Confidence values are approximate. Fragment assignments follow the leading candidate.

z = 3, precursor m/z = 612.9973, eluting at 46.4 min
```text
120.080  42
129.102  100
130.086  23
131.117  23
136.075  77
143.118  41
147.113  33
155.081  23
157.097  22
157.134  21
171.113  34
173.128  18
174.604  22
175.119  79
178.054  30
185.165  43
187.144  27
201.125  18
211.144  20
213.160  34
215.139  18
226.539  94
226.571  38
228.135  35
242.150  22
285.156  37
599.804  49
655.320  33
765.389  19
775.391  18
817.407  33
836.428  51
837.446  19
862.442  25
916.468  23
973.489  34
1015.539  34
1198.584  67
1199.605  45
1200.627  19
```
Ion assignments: [(175.119, "y1"), (765.389, "y6"), (836.428, "y7"), (973.489, "y8"), (1198.584, "y10"), (599.804, "y10++"), (862.442, "y15++"), (171.113, "b2"), (775.391, "b14++"), (655.320, "y11-NH3++"), (143.118, "a2"), (285.156, "int(GVQ)"), (136.075, "imm. Y")]
Best hit: IGVQIQPQHADYAQIR
Confidence: near certain, 99%
Precursor mass error: +3.2 ppm
Backbone bonds with an ion: 8 of 15
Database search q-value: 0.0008
Residues whose order the peaks leave open: V3-Q6, P7-Q8, D11-Q14

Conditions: Conditions of this sample: material: tomb wall material. Proteins were digested with trypsin. The measurements were made on Orbitrap Exploris 480.